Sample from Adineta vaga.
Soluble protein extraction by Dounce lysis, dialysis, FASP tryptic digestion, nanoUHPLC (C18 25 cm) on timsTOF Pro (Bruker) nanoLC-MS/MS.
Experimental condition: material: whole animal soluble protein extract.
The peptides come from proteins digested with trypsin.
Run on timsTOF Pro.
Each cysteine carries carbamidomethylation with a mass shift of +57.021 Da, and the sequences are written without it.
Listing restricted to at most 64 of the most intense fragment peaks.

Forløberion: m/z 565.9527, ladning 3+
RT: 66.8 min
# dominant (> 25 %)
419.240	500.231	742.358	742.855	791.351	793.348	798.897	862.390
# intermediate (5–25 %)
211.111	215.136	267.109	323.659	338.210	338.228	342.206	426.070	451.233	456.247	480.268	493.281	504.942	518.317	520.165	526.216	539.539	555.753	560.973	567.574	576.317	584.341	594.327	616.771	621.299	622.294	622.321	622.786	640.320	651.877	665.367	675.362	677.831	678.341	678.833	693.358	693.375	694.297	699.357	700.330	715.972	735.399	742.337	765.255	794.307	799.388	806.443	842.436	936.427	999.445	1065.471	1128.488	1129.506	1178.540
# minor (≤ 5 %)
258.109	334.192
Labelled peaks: y6 (791.351), y3 (419.240), y7 (862.390), y13++ (798.897), y8++ (500.231), y12++ (742.358), y5 (694.297), y8 (999.445), internal-LIEH (493.281), y9 (1128.488), y10++ (621.299), b12-H2O++ (678.833), b3 (342.206), y11++ (677.831), internal-EH (267.109), internal-IEHA (451.233)
Peptide call: VLELIEHAPCDPFR
Estimated confidence: almost certain
Modifications: only the fixed ones; Elemental formula: C76H118N20O22S; Calculated monoisotopic mass: 1694.8450 Da; Cleavages seen: 10 of 13; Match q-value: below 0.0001; Order not fixed by the main ion series: C10-D11, P12-R14